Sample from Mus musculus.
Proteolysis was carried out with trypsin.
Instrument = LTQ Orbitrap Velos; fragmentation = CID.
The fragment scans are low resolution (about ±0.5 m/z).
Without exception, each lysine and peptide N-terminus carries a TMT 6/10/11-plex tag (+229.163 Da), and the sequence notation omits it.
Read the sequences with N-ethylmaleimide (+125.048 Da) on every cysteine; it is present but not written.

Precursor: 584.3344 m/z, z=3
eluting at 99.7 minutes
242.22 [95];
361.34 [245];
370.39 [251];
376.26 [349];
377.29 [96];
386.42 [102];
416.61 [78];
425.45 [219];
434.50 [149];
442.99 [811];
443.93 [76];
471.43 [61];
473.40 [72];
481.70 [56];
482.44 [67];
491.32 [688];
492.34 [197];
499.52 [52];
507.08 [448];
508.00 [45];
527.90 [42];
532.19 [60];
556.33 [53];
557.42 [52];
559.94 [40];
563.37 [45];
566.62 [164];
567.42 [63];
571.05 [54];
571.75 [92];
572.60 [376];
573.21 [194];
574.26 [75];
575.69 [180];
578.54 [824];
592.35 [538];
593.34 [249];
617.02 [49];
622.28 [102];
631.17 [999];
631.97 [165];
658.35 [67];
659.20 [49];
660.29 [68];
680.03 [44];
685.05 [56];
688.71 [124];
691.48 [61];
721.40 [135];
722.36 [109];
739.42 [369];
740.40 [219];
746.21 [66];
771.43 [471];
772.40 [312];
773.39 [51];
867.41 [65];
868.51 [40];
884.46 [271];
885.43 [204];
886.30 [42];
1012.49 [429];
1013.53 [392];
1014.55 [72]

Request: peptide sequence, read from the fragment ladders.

Precursor m/z 584.3344, charge 3+, neutral mass 1749.981 Da.

y series read C-terminus first; origin at water plus a proton (19.018):
y1 376.26: +357.24 = K(+229.16)
y2 491.32: +115.06 = D
y3 592.35: +101.03 = T
y4 739.42: +147.07 = F
y5 867.41: +127.99 = Q
MH+ minus the last y ion: 883.58 = a stretch that the mass alone does not identify

From the N-terminus, the b series, with one proton (1.007) as its origin:
b? 658.35: +657.34 = tentatively A + K(+229.16), after taking off the terminal +229.16, order unknown
b? 771.43: +113.08 = L/I
b? 884.46: +113.03 = L/I
b? 1012.49: +128.03 = Q

Sequence with mass gaps: (657.34 Da)LLQFTDK. Any L could be I.

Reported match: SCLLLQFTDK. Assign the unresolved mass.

657.34: [TMT6plex]-SC[Nethylmaleimide]L, 657.336 by calculation
Total: 1749.974 Da calculated, 1749.981 Da from the precursor.

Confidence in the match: very high
Fragment ions: [(370.39, "y4^2"), (376.26, "y1"), (377.29, "y1 iso1"), (386.42, "b4^2"), (425.45, "y5-H2O^2"), (434.50, "y5^2"), (442.99, "b5^2"), (491.32, "y2"), (492.34, "y2 iso1"), (507.08, "b6^2"), (578.54, "precursor-H2O^3"), (592.35, "y3"), (593.34, "y3 iso1"), (631.17, "b8^2"), (658.35, "b3"), (688.71, "b9^2"), (721.40, "y4-H2O"), (739.42, "y4"), (740.40, "y4 iso1"), (771.43, "b4"), (867.41, "y5"), (868.51, "y5 iso1"), (884.46, "b5"), (1012.49, "b6")]